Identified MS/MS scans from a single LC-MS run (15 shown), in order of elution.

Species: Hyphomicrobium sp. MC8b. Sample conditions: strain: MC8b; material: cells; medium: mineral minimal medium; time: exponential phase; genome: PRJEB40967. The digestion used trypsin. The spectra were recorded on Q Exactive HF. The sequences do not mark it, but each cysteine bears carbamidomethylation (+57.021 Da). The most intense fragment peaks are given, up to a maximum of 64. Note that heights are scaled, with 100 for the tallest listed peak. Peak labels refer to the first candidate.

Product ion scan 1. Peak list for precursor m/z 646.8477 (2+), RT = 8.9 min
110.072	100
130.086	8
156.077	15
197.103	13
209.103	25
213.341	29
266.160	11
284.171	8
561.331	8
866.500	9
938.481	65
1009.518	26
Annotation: 284.17: y2 +HK, 561.33: b5, 938.48: b8 +VYD, 1009.52: b9 +A, 130.09: y1-17, 266.16: y2-18, 197.10: b2-17, 209.10: int(AH), 110.07: imm. H
Best candidate: GRPLHVYDAHK 90%
Elemental formula: C58H89N19O15
Explained intensity: 83%

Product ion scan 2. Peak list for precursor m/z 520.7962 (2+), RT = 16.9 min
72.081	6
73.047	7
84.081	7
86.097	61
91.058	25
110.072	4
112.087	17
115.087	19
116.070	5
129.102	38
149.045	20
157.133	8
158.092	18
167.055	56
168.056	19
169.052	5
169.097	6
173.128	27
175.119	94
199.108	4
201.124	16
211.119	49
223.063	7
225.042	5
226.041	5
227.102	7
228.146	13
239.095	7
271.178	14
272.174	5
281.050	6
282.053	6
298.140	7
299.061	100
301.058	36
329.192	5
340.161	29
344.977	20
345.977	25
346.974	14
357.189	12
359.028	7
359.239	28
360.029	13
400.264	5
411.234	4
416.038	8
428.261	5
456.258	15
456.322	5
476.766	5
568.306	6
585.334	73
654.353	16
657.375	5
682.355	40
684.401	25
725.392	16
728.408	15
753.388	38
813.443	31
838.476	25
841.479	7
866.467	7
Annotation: 175.12: y1 +R, 359.24: y3 +AI, 585.33: y5 +PE, 684.40: y6 +V, 813.44: y7 +E, 228.15: b2 +AR, 357.19: b3 +E, 456.26: b4 +V, 682.36: b6 +PE, 753.39: b7 +A, 866.47: b8 +I, 158.09: y1-17, 271.18: y2-17, 568.31: y5-17, 476.77: y8-17(2+), 211.12: b2-17, 340.16: b3-17, 329.19: a3, 428.26: a4, 654.35: a6, 725.39: a7, 838.48: a8, 199.11: int(PE-28), 227.10: int(PE), 298.14: int(PEA), 72.08: imm. V, 86.10: imm. L/I, 112.09: imm. R-17
Best candidate: AREVPEAIR 99%
Elemental formula: C44H77N15O14
Explained intensity: 54%

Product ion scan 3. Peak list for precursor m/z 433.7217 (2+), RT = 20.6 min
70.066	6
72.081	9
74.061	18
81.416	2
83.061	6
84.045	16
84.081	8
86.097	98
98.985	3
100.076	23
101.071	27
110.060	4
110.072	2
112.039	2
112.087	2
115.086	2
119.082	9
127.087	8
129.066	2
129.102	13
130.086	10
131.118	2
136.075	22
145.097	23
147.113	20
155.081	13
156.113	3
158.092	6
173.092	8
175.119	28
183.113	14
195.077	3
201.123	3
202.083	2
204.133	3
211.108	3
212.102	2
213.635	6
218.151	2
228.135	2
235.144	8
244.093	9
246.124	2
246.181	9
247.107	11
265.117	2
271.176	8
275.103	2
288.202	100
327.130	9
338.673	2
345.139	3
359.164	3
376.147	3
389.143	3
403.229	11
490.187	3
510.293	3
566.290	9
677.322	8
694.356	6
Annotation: 175.12: y1 +R, 288.20: y2 +I, 403.23: y3 +D, 566.29: y4 +Y, 694.36: y5 +Q, 173.09: b2 +AT, 158.09: y1-17, 271.18: y2-17, 677.32: y5-17, 338.67: y5-18(2+), 155.08: b2-18, 145.10: a2, 74.06: imm. T, 84.05: imm. Q-17, 86.10: imm. L/I, 101.07: imm. Q, 112.09: imm. R-17, 136.08: imm. Y
Best candidate: ATQYDIR 99%
Elemental formula: C37H59N11O13
Explained intensity: 62%

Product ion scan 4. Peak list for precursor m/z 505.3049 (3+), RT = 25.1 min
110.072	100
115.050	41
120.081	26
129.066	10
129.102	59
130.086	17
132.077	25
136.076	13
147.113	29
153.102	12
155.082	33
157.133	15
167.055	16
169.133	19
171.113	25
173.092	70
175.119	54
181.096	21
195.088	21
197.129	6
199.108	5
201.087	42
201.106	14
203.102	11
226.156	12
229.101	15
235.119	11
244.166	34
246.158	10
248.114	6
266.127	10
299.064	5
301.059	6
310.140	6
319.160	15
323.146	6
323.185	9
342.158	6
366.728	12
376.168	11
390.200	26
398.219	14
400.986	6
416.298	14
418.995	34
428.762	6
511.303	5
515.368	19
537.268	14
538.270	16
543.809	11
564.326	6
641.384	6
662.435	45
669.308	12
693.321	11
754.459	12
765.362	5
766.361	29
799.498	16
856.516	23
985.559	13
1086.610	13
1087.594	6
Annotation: 147.11: y1 +K, 244.17: y2 +P, 641.38: y5 +FLH, 754.46: y6 +L, 171.11: b2 +IG, 564.33: b6, 129.10: y1-18, 130.09: y1-17, 226.16: y2-18, 153.10: b2-18, 266.13: int(GAH), 323.15: int(GAHG), 323.19: int(HGK), 398.22: int(FLH), 511.30: int(LFLH), 110.07: imm. H, 120.08: imm. F
Best candidate: IGAHGKPVLFLHPK 90%
Elemental formula: C73H116N20O15
Explained intensity: 31%

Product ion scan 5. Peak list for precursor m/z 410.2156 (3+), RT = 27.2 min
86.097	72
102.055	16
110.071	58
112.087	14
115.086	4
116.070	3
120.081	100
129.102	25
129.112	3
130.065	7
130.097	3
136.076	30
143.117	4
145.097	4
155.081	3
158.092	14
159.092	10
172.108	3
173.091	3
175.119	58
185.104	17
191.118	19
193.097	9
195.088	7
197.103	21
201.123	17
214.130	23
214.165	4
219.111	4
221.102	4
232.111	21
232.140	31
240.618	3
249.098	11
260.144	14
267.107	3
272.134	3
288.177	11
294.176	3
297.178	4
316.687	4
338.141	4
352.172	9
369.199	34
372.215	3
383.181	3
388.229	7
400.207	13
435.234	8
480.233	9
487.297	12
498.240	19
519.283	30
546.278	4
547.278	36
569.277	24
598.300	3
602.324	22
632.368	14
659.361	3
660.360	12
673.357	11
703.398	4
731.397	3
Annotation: 175.12: y1 +R, 232.14: y2 +G, 369.20: y3 +H, 185.10: y3(2+), 498.24: y4 +E, 569.28: y5 +A, 214.13: b2 +GR, 400.21: b3 +W, 547.28: b4 +F, 660.36: b5 +L, 731.40: b6 +A, 158.09: y1-17, 352.17: y3-17, 480.23: y4-18, 240.62: y4-18(2+), 197.10: b2-17, 383.18: b3-17, 372.22: a3, 519.28: a4, 632.37: a5, 703.40: a6, 195.09: int(HG), 249.10: int(EH-18), 267.11: int(EH), 86.10: imm. L/I, 102.06: imm. E, 110.07: imm. H, 112.09: imm. R-17, 120.08: imm. F, 129.11: imm. R, 159.09: imm. W
Best candidate: GRWFLAEHGR 99%
Elemental formula: C56H81N19O13
Explained intensity: 71%

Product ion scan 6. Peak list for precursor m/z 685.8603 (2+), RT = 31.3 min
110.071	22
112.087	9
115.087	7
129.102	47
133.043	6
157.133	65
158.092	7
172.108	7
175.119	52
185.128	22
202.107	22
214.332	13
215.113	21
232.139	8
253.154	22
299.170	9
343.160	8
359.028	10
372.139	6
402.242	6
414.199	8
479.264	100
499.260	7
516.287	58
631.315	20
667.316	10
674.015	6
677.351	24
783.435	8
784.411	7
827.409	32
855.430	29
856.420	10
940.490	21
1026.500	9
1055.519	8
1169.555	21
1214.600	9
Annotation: 175.12: y1 +R, 232.14: y2 +G, 402.24: y4 +GI, 516.29: y5 +N, 631.32: y6 +D, 479.26: y9(2+) +LGR, 185.13: b2 +AL, 299.17: b3 +N, 414.20: b4 +D, 855.43: b8, 1026.50: b10 +NG, 158.09: y1-17, 215.11: y2-17, 499.26: y5-17, 827.41: y8-17, 940.49: y9-17, 1055.52: y10-17, 1169.56: y11-17, 157.13: a2, 677.35: parent-17(2+), 343.16: int(LND), 112.09: imm. R-17
Best candidate: ALNDLGRDNGIGR 99%
Elemental formula: C55H95N21O20
Explained intensity: 72%

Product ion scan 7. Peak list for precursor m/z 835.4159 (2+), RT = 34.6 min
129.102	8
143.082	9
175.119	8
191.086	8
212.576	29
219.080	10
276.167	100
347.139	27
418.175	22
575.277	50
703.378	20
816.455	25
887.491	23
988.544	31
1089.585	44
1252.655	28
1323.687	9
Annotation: 175.12: y1 +R, 276.17: y2 +T, 575.28: y5 +PSD, 703.38: y6 +K, 816.46: y7 +I, 887.49: y8 +A, 988.54: y9 +T, 1089.59: y10 +T, 1252.66: y11 +Y, 1323.69: y12 +A, 219.08: b2 +SM, 347.14: b3 +Q, 418.18: b4 +A, 191.09: a2
Best candidate: SMQAYTTAIKPSDTR 99%
Elemental formula: C70H116N20O25S
Explained intensity: 90%

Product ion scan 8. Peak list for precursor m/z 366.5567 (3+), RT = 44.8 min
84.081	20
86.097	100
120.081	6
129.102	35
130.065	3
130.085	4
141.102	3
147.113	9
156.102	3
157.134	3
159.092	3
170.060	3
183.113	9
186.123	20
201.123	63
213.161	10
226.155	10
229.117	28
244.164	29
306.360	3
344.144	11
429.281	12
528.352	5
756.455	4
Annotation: 147.11: y1 +K, 244.16: y2 +P, 429.28: y4 +GK, 528.35: y5 +V, 756.46: y7 +DL, 229.12: b2 +LD, 129.10: y1-18, 130.09: y1-17, 226.16: y2-18, 201.12: a2, 186.12: int(GK), 213.16: int(LV), 344.14: int(DID), 84.08: imm. K-17, 86.10: imm. L/I
Best candidate: LDIDLVGKPK 99%
Elemental formula: C50H88N12O15
Explained intensity: 91%

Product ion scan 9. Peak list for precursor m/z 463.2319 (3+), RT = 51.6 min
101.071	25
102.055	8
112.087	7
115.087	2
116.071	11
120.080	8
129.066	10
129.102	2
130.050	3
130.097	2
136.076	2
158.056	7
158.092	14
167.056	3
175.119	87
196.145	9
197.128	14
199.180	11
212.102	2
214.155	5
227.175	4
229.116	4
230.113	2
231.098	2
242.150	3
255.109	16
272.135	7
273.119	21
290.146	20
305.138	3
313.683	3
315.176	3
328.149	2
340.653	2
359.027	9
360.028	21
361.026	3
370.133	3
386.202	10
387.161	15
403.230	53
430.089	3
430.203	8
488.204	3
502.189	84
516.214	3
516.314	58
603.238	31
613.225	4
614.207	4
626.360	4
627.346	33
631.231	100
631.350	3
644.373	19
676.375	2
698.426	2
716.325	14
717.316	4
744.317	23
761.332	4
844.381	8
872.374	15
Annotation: 175.12: y1 +R, 290.15: y2 +D, 403.23: y3 +L, 516.31: y4 +I, 644.37: y5 +Q, 272.14: b2 +DR, 387.16: b3 +D, 502.19: b4 +D, 631.23: b5 +E, 744.32: b6 +L, 872.37: b7 +Q, 158.09: y1-17, 273.12: y2-17, 386.20: y3-17, 626.36: y5-18, 627.35: y5-17, 313.68: y5-18(2+), 255.11: b2-17, 370.13: b3-17, 613.23: b5-18, 614.21: b5-17, 603.24: a5, 716.33: a6, 844.38: a7, 199.18: int(IL-28), 214.16: int(LQ-28), 227.18: int(IL), 229.12: int(LD), 242.15: int(LQ), 101.07: imm. Q, 102.06: imm. E, 112.09: imm. R-17
Best candidate: DRDDELQILDR 99%
Elemental formula: C56H94N18O23
Explained intensity: 82%

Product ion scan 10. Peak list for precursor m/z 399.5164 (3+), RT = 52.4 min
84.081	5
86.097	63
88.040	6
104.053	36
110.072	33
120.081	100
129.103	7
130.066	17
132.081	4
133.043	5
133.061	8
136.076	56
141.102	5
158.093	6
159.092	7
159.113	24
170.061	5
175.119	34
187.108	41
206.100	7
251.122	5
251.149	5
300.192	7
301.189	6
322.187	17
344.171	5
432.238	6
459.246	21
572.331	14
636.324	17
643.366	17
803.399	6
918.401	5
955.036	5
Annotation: 175.12: y1 +R, 322.19: y2 +F, 459.25: y3 +H, 572.33: y4 +L, 643.37: y5 +A, 803.40: y6 +C, 158.09: y1-17, 251.12: a2, 251.15: int(LH), 86.10: imm. L/I, 88.04: imm. D, 104.05: imm. M, 110.07: imm. H, 120.08: imm. F, 133.04: imm. C(cam)
Best candidate: MFDCALHFR 99%
Elemental formula: C53H77N15O13S2
Explained intensity: 61%

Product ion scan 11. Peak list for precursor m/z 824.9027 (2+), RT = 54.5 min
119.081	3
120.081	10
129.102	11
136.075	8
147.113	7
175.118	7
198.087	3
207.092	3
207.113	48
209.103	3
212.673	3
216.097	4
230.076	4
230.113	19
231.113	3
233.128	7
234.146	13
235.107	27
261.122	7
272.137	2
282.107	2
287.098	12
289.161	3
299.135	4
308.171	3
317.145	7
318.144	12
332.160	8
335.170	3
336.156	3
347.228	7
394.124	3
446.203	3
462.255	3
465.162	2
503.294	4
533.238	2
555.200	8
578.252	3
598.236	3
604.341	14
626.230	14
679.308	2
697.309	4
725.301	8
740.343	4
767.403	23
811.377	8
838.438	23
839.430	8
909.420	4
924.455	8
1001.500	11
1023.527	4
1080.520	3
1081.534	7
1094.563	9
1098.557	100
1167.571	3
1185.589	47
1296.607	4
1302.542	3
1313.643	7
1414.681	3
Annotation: 175.12: y1 +R, 289.16: y2 +N, 503.29: y4 +TL, 604.34: y5 +T, 767.40: y6 +Y, 838.44: y7 +A, 1001.50: y8 +Y, 1098.56: y9 +P, 1185.59: y10 +S, 1313.64: y11 +Q, 1414.68: y12 +T, 235.11: b2 +SF, 336.16: b3 +T, 272.14: y2-17, 1081.53: y9-17, 1167.57: y10-18, 1296.61: y11-17, 318.14: b3-18, 446.20: b4-18, 533.24: b5-18, 207.11: a2, 198.09: int(QS-18), 216.10: int(QS), 230.11: int(TQ), 233.13: int(PY-28), 261.12: int(PY), 299.14: int(TQS-18), 317.15: int(TQS), 332.16: int(PYA), 120.08: imm. F, 136.08: imm. Y
Best candidate: SFTQSPYAYTTLNR 99%
Elemental formula: C74H109N19O24
Explained intensity: 71%
Apparently also in the isolation window: DNGMHAVIAYDDLSK, 2+, precursor 824.89. Ions: 147.11: y1, 230.08: b2, 234.15: y2, 287.10: b3, 347.23: y3, 462.26: y4, 555.20: b5, 626.23: b6, 725.30: b7, 740.34: y6, 811.38: y7, 909.42: b9, 1023.53: y9, 1302.54: b12

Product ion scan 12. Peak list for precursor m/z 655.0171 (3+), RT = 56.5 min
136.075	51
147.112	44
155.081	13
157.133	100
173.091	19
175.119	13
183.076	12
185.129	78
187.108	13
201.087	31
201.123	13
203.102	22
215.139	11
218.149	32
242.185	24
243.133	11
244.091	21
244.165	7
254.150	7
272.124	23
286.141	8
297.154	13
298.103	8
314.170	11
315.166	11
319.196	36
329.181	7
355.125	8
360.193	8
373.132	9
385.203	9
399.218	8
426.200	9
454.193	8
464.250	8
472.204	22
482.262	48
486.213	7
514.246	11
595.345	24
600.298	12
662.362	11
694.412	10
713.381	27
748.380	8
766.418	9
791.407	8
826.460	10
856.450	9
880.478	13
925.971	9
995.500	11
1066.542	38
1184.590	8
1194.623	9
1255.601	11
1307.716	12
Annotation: 147.11: y1 +K, 218.15: y2 +A, 319.20: y3 +T, 482.26: y4 +Y, 595.35: y5 +I, 694.41: y6 +V, 880.48: y8 +GE, 995.50: y9 +D, 1066.54: y10 +A, 1194.62: y11 +K, 1307.72: y12 +L, 185.13: b2 +LA, 314.17: b3 +E, 385.20: b4 +A, 201.12: y2-17, 464.25: y4-18, 157.13: a2, 155.08: int(TA-18), 173.09: int(TA), 183.08: int(AE-18), 201.09: int(AE), 242.19: int(LK), 244.09: int(ADG), 272.12: int(AEA), 286.14: int(GEV), 315.17: int(KAD), 373.13: int(EADG), 136.08: imm. Y
Best candidate: LAEADGVLKADGEVIYTAK 99%
Elemental formula: C87H143N21O30
Explained intensity: 70%

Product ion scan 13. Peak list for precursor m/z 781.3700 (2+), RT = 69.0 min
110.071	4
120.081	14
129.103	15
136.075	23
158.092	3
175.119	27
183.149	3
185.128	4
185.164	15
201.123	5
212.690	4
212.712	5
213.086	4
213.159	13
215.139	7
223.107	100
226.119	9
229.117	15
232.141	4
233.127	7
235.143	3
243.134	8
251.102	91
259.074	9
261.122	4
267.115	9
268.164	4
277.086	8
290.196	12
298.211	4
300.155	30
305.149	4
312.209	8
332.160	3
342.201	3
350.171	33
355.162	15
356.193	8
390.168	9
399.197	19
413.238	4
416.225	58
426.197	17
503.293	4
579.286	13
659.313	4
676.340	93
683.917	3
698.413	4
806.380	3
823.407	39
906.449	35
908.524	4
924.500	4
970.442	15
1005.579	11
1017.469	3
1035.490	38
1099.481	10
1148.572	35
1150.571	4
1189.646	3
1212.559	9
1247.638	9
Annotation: 175.12: y1 +R, 232.14: y2 +G, 416.23: y4 +PS, 579.29: y5 +Y, 676.34: y6 +P, 823.41: y7 +F, 970.44: y8 +M(+15.99), 1099.48: y9 +E, 1212.56: y10 +L, 251.10: b2 +SY, 350.17: b3 +V, 158.09: y1-17, 399.20: y4-17, 659.31: y6-17, 806.38: y7-17, 906.45: y8-64, 1035.49: y9-64, 1148.57: y10-64, 1247.64: y11-64, 332.16: b3-18, 223.11: a2, 185.16: int(VL-28), 213.16: int(VL), 215.14: int(LE-28), 233.13: int(PY-28), 243.13: int(LE), 259.07: int(EM(+15.99)-18), 261.12: int(PY), 277.09: int(EM(+15.99)), 342.20: int(VLE), 390.17: int(LEM(+15.99)), 120.08: imm. F, 136.08: imm. Y
Best candidate: SYVLEM(+15.99)FPYPSGR 99%
Elemental formula: C72H104N16O21S
Explained intensity: 77%

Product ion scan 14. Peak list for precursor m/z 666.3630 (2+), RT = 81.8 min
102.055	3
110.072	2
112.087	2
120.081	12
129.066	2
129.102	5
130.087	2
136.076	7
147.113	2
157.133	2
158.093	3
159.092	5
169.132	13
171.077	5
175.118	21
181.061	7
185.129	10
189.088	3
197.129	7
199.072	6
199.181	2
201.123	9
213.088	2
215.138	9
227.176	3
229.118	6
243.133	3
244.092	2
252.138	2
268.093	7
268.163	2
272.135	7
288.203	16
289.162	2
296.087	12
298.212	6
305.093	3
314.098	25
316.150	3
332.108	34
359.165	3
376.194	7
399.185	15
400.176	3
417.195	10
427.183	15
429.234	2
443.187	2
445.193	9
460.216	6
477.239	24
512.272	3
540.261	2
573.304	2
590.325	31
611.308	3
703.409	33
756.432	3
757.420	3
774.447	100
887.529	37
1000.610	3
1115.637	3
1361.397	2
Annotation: 175.12: y1 +R, 376.19: y3 +NS, 477.24: y4 +T, 590.33: y5 +L, 703.41: y6 +L, 774.45: y7 +A, 887.53: y8 +L, 1000.61: y9 +L, 1115.64: y10 +D, 332.11: b3 +ESD, 445.19: b4 +L, 158.09: y1-17, 359.17: y3-17, 460.22: y4-17, 573.30: y5-17, 756.43: y7-18, 757.42: y7-17, 199.07: b2-18, 314.10: b3-18, 427.18: b4-18, 540.26: b5-18, 611.31: b6-18, 102.06: a1, 189.09: a2, 417.20: a4, 157.13: int(LA-28), 185.13: int(LA), 197.13: int(LT-18), 199.18: int(LL-28), 201.12: int(DL-28), 215.14: int(LT), 227.18: int(LL), 229.12: int(DL), 298.21: int(LLA), 316.15: int(SDL), 429.23: int(SDLL), 112.09: imm. R-17
Best candidate: ESDLLALLTNSR 98%
Elemental formula: C56H98N16O21
Explained intensity: 75%

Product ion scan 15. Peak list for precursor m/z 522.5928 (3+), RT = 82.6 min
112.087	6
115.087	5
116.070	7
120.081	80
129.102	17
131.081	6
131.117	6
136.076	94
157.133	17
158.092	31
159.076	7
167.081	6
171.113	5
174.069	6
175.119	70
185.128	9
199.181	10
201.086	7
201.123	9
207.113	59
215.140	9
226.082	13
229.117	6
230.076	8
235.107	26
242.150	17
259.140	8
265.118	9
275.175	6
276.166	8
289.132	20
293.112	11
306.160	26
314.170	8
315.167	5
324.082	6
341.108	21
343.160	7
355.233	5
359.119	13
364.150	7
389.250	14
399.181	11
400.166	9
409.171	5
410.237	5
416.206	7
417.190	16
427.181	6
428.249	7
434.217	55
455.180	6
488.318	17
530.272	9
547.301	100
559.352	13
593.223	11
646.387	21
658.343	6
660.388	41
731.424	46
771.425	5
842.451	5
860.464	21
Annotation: 175.12: y1 +R, 306.16: y2 +M, 434.22: y3 +Q, 547.30: y4 +L, 660.39: y5 +L, 731.42: y6 +A, 860.46: y7 +E, 235.11: b2 +AY, 364.15: b3 +E, 593.22: b5 +ND, 158.09: y1-17, 289.13: y2-17, 416.21: y3-18, 417.19: y3-17, 530.27: y4-17, 842.45: y7-18, 207.11: a2, 157.13: int(AL-28), 185.13: int(AL), 201.09: int(EA), 201.12: int(DL-28), 229.12: int(DL), 230.08: int(ND), 242.15: int(LQ), 265.12: int(YE-28), 293.11: int(YE), 314.17: int(LEA), 341.11: int(END-18), 343.16: int(NDL), 355.23: int(LLQ), 359.12: int(END), 112.09: imm. R-17, 136.08: imm. Y
Best candidate: AYENDLEALLQMR 99%
Elemental formula: C67H108N18O23S
Explained intensity: 70%